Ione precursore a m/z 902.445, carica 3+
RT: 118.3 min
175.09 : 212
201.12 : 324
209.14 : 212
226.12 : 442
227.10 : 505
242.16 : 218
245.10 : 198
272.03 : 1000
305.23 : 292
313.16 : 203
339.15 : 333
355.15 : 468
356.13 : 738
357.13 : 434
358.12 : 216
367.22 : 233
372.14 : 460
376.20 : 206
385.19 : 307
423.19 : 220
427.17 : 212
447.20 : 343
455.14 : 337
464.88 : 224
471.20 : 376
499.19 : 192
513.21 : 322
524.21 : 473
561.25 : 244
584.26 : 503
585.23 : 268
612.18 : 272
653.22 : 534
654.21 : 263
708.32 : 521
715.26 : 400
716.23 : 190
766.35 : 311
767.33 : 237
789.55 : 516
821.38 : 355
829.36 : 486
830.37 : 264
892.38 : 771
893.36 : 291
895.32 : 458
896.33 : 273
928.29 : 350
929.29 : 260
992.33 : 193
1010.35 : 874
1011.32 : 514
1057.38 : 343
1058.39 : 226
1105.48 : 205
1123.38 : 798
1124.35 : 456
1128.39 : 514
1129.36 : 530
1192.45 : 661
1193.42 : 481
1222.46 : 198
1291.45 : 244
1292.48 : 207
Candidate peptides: {"AHYVLMNVEAPQ(deam)EVIDELETTFR": "80%", "AHYVLMN(deam)VEAPQEVIDELETTFR": "5%"}
The fragments leave the site open.
Assignments for the first candidate:
175.09 → y1
423.19 → y3
524.21 → y4
653.22 → y5
766.35 → y6
895.32 → y7
1010.35 → y8
1123.38 → y9
1222.46 → y10
612.18 → y10++
789.55 → y13++
209.14 → b2
372.14 → b3
471.20 → b4
584.26 → b5
715.26 → b6
829.36 → b7
928.29 → b8
464.88 → b8++
1057.38 → b9
1128.39 → b10
1192.45 → b21++
992.33 → y8-H2O
1105.48 → y9-H2O
654.21 → y5 isotope
716.23 → b6 isotope
830.37 → b7 isotope
896.33 → y7 isotope
929.29 → b8 isotope
1011.32 → y8 isotope
1058.39 → b9 isotope
1124.35 → y9 isotope

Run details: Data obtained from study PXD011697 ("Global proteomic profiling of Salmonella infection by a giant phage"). In terms of species, the sample is from Salmonella phage SPN3US. Sample details: material: cells; medium: M9CA medium with glucose. Digest: trypsin. Measured on Orbitrap Fusion Lumos. Fragment m/z values are accurate only to about 0.5.